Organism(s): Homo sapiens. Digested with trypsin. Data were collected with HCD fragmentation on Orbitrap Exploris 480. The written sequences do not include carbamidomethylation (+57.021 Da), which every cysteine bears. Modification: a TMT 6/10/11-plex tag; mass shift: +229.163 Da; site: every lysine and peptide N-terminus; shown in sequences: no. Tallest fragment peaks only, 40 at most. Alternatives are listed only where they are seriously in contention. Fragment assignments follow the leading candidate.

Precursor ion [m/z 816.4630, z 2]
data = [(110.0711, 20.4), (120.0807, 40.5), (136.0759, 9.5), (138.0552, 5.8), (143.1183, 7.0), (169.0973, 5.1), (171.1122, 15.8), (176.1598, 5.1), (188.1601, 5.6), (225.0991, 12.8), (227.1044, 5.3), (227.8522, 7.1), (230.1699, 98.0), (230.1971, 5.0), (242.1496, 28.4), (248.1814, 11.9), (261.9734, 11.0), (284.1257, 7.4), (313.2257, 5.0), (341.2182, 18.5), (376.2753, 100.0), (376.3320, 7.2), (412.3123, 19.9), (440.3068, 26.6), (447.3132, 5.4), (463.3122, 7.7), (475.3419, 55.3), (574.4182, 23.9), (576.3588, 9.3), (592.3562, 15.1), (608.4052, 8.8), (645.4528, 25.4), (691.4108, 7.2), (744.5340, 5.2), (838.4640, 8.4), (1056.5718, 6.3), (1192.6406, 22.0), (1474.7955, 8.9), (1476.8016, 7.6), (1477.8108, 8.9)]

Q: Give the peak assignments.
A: 376.2753 (y1 +K), 447.3132 (y2 +A), 576.3588 (y3 +E), 838.4640 (y5 +FD), 1192.6406 (y8 +PAW), 440.3068 (b2 +PL), 608.4052 (b4 +PA), 1056.5718 (b7 +WFD), 412.3123 (a2), 120.0807 (imm. F), 230.1699 (tag ion)

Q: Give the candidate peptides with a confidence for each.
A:
1. PLPAWFDEAK: very strong